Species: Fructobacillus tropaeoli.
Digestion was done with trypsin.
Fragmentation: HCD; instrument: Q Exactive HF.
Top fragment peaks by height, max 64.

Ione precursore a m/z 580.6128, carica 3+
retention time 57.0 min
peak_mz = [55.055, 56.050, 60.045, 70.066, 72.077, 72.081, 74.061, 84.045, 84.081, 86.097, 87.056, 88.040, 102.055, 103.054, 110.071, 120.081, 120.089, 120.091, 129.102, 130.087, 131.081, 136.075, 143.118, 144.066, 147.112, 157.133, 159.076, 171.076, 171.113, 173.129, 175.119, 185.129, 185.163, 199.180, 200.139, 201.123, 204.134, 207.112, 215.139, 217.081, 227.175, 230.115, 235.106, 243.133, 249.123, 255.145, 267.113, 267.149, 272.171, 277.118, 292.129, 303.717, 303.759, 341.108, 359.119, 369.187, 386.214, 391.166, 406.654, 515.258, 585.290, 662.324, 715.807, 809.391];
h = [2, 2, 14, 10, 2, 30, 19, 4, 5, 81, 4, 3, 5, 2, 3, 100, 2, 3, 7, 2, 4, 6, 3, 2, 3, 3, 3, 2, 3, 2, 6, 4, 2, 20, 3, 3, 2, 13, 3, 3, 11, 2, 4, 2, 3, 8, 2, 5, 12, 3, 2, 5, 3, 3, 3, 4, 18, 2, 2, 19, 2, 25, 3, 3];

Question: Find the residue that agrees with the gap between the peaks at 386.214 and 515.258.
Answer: Gap: 129.044 | Match: glutamate (E) | Residue mass: 129.043

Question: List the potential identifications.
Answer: ILEDNSTASFFENPR
Certainty: confident
Close rivals: none

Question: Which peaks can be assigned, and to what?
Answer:
imm(S): 60.045
imm(P): 70.066
imm(T): 74.061
imm(E-H2O): 84.045
imm(L/I): 86.097
imm(N): 87.056
imm(D): 88.040
imm(E): 102.055
imm(F): 120.081
internal AS-CO: 131.081
internal AS: 159.076
y1: 175.119
a2: 199.180
internal SF-CO: 207.112
internal LE-CO: 215.139
b2: 227.175
internal SF: 235.106
internal LE: 243.133
internal FE-CO: 249.123
y2-NH3: 255.145
y2: 272.171
internal FE: 277.118
internal EDN-H2O: 341.108
internal EDN: 359.119
y3-NH3: 369.187
y3: 386.214
y4: 515.258
b5: 585.290
y5: 662.324
y6: 809.391

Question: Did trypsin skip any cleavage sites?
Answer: It has none.